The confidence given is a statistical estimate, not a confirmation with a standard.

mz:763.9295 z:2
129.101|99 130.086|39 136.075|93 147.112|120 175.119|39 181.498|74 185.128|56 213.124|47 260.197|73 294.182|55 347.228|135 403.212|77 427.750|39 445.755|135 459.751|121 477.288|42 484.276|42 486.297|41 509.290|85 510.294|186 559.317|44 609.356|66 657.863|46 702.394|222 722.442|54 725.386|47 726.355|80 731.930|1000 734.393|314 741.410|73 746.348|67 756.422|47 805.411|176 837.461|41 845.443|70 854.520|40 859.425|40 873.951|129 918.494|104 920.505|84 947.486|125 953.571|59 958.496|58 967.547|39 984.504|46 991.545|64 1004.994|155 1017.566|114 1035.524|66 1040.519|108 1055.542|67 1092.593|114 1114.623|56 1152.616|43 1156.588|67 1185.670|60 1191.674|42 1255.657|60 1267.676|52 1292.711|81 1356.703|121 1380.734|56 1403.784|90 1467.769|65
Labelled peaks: 147.112: y_1 +K | 260.197: y_2 +L | 347.228: y_3 +S | 510.294: y_4 +Y | 609.356: y_5 +V | 722.442: y_6 +I | 837.461: y_7 +D | 984.504: y_8 +M(ox) | 1055.542: y_9 +A | 1156.588: y_10 +T | 1255.657: y_11 +V | 1356.703: y_12 +T | 805.411: b_7 | 403.212: b_7^2 | 918.494: b_8 +I | 459.751: b_8^2 | 1017.566: b_9 +V | 509.290: b_9^2 | 1380.734: b_12 +YSL | 129.101: y_1-H2O | 130.086: y_1-NH3 | 920.505: y_8-CH4SO | 991.545: y_9-CH4SO | 1092.593: y_10-CH4SO | 1292.711: y_12-CH4SO | 741.410: b_7-CH4SO | 731.930: precursor-CH4SO^2 | 136.075: imm Y
Likeliest peptide: K(me3)TVTAM(ox)DIVYSLK, probability 90%
Mods: trimethylation on K1 and oxidation on M6; Calculated mass: 1525.8426 Da; Mass error: +1.2 ppm; Bonds covered: 12 of 12; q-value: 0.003; Measured neutral mass: 1525.844 Da; Order taken from the database: none

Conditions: Sample from Toxoplasma gondii ME49. Sample details: strain: ME49; extract: in-gel tryptic digest. enzyme=trypsin. Instrument | Orbitrap Eclipse.